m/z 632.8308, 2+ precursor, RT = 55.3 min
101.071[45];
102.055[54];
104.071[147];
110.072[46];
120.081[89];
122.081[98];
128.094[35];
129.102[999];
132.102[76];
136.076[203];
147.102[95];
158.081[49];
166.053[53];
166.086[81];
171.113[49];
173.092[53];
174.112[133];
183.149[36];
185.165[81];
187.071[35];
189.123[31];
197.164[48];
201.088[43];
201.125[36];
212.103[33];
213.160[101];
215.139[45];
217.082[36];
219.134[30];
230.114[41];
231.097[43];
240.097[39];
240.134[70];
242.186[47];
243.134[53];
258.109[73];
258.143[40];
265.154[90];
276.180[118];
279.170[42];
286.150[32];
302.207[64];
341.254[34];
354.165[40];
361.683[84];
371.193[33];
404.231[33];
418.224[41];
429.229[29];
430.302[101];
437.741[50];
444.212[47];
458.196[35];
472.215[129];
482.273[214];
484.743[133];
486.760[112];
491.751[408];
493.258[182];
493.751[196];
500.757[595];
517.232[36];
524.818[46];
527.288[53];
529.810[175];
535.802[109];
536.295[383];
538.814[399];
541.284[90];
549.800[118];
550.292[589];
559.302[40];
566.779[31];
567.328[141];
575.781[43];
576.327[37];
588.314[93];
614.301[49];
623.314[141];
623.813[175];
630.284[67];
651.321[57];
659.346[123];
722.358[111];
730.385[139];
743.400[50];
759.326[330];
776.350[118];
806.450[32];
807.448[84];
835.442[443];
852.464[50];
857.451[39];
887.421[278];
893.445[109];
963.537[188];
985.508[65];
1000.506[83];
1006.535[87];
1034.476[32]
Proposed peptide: READGTEKLVF
ID confidence: 99%
Molecular formula: C55H89N15O19
Calculated mass: 1263.6459 Da
Precursor mass error: +0.9 ppm
Intensity explained: 26%
Cleavages seen: 7 of 10
Source protein: Sacsin (SACS, Q9NZJ4)
Taxon: Homo sapiens
Neutral mass: 1263.647 Da
Fragment matches:
102.06	Imm-E
120.08	Imm-F
166.09	y1
265.15	y2
286.15	b2
341.25	int(KLV)
444.21	b8 2+
472.22	b4
491.75	b9-H2O 2+
500.76	b9 2+
541.28	b10-H2O 2+
550.29	b10 2+
630.28	b6
759.33	b7
887.42	b8
1000.51	b9

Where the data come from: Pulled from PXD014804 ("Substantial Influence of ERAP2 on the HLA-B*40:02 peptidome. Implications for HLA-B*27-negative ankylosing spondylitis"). Taxonomy: Homo sapiens. Experimental condition: strain: HMy2.C1R transfected with HLA-B*40:02; material: B lymphoblastoid cells; extract: HLA class I-bound peptides (W6/32 immunoaffinity, acid elution). No protease was used to prepare these peptides. Instrument = Q Exactive; fragmentation = HCD.